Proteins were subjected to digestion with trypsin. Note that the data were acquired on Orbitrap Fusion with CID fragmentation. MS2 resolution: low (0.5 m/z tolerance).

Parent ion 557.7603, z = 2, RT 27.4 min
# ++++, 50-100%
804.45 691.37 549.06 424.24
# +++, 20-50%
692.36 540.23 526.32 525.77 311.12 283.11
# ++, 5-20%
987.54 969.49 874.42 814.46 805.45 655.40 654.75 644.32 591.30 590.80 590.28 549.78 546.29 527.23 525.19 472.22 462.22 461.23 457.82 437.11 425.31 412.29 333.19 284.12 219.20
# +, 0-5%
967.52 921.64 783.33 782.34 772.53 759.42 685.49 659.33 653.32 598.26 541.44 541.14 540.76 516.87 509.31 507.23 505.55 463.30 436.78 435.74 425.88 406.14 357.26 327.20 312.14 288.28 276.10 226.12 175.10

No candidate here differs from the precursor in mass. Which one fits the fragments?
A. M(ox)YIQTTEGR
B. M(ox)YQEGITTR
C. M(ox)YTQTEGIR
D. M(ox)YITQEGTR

Best fit: D
Matching the b and y ions to the spectrum gives 8 for A, 5 for B, 7 for C and 13 for D.

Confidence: 0.99
Peak labels: [(175.10, "y1"), (276.10, "y2"), (283.11, "a2"), (311.12, "b2"), (333.19, "y3"), (406.14, "b3-18"), (424.24, "b3"), (425.31, "b3 iso1"), (462.22, "y4"), (463.30, "y4 iso1"), (507.23, "b4-18"), (525.19, "b4"), (549.06, "prec-18^2"), (590.28, "y5"), (653.32, "b5"), (691.37, "y6"), (692.36, "y6 iso1"), (782.34, "b6"), (783.33, "b6 iso1"), (804.45, "y7"), (805.45, "y7 iso1"), (967.52, "y8")]